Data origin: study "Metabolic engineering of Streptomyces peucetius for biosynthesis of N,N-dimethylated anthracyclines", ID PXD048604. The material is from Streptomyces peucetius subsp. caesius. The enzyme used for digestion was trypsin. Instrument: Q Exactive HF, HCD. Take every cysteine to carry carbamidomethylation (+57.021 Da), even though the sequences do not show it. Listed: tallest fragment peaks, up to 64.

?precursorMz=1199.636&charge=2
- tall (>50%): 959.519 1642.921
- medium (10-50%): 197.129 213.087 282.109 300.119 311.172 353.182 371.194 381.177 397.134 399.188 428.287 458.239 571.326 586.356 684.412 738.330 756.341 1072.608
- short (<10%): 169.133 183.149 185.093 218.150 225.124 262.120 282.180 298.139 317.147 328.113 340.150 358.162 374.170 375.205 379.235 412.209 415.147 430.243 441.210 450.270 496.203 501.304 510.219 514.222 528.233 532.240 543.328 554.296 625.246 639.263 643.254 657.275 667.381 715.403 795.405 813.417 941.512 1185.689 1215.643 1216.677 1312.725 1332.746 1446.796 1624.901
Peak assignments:
ion	m/z
y2	218.150
y4	428.287
y6	586.356
y7	715.403
y9	959.519
y10	1072.608
y11	1185.689
y12	1332.746
y13	1446.796
y15	1642.921
b3	358.162
b6	657.275
b7	756.341
y9-H2O	941.512
y15-H2O	1624.901
b2-H2O	225.124
b3-H2O	340.150
b6-H2O	639.263
b7-H2O	738.330
internal VP-CO	169.133
internal DP-CO	185.093
internal VP	197.129
internal DP	213.087
internal NF	262.120
internal PDS-H2O	282.109
internal PLA	282.180
internal PDS	300.119
internal PVN	311.172
internal DPD	328.113
internal PFE	374.170
internal NFL	375.205
internal PDSV	399.188
internal DPDS	415.147
internal PVNF	458.239
internal PFEGT	532.240
internal PVNFL	571.326
internal PVNFLI	684.412
ID: ELDPDSVPVNFLIPFEGTPLAK
How sure: 0.99
Molecular formula: C112H172N24O34; Backbone bonds with an ion: 12 of 21; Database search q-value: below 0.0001; Species: Streptomyces peucetius; Order not shown by the fragments: E1-D3, P4-S6, P8-V9, P14-F15, G17-T18, P19-L20, A21-K22